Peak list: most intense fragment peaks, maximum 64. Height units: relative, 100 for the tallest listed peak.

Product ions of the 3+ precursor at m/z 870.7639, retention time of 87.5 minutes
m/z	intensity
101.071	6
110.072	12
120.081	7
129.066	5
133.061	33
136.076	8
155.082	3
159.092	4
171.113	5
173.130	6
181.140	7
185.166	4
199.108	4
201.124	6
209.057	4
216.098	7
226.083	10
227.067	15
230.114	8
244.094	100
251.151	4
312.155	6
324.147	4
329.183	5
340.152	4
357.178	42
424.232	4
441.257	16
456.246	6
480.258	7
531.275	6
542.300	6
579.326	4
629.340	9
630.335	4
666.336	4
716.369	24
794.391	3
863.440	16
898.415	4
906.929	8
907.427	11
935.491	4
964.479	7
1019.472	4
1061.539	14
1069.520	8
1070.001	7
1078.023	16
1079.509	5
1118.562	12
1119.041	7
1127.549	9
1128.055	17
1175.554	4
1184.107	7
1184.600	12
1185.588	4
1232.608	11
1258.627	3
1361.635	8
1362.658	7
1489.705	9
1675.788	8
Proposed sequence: DQLVTQLHWQENGPTFSSTPYR[+6.0201]
Confidence: confident
Calculated monoisotopic mass: 2609.2606 Da | Matched intensity: 84% | Bonds covered: 17 of 21 | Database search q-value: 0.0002 | Species: Homo sapiens
Identified fragments:
b2	244.094
b3	357.178
y6	716.369
y19++ M+1	1128.055
y18++	1078.023
y3	441.257
y7	863.440
b2-NH3	227.067
y9	1061.539
y10	1118.562
y20++ M+1	1184.600
immonium H	110.072
y11	1232.608
y15++ M+1	907.427
b2-H2O	226.083
y13	1489.705
y5	629.340
y19++	1127.549
y15++	906.929
y18-NH3++	1069.520
y14	1675.788
TQ internal	230.114
y12	1361.635
immonium Y	136.076
y1	181.140
TQLH internal	480.258
y8	964.479
y19-NH3++	1119.041
immonium F	120.081
y20++	1184.107
a2	216.098
immonium Q	101.071
y9++	531.275
y4	542.300
b4	456.246
VT internal	201.124
VT-CO internal	173.130
a3	329.183
PT-CO internal	171.113
y3-NH3	424.232
b3-NH3	340.152
immonium W	159.092
LH internal	251.151
y15-NH3++	898.415
PT internal	199.108
HW internal	324.147
b8	935.491
GP internal	155.082

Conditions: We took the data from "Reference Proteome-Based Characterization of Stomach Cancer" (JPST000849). Organism: Homo sapiens. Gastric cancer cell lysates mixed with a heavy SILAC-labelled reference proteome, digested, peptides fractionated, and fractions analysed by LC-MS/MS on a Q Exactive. Conditions of this sample: strain: SNU-16; material: cells; health: stomach cancer; fraction: fraction 6. Proteolysis was carried out with trypsin. Recorded with HCD fragmentation (instrument: Q Exactive).